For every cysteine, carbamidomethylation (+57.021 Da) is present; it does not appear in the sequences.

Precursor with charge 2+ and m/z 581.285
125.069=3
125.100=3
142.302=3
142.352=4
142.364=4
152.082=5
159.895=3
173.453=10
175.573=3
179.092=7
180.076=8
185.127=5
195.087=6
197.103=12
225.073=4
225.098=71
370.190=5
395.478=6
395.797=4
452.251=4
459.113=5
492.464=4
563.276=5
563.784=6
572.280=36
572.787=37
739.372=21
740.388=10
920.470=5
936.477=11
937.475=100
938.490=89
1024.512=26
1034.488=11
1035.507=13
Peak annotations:
y1: 185.127
a2: 197.103
b2: 225.098
y6++: 370.190
parent-H2O++: 572.280
parent-H2O++ 13C: 572.787
y6: 739.372
y8: 937.475
y9: 1024.512
Leading candidate: HSPTPQQSNR[+10.0083]
Probability: 0.65

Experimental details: Species of origin: Homo sapiens. Triplex SILAC HEK293T, PP7-tagged RNA baits captured with PCP-3xFLAG on M2 FLAG beads; on-bead DTT reduction and trypsin digestion; 50 cm PepMap C18 nano-LC, 180 min gradient; Orbitrap Fusion. Experimental condition: strain: HEK293T; material: cells; extract: FLAG pull-down of PP7-tagged RNA. Proteins were cut into peptides with trypsin. These are HCD spectra acquired on Orbitrap Fusion.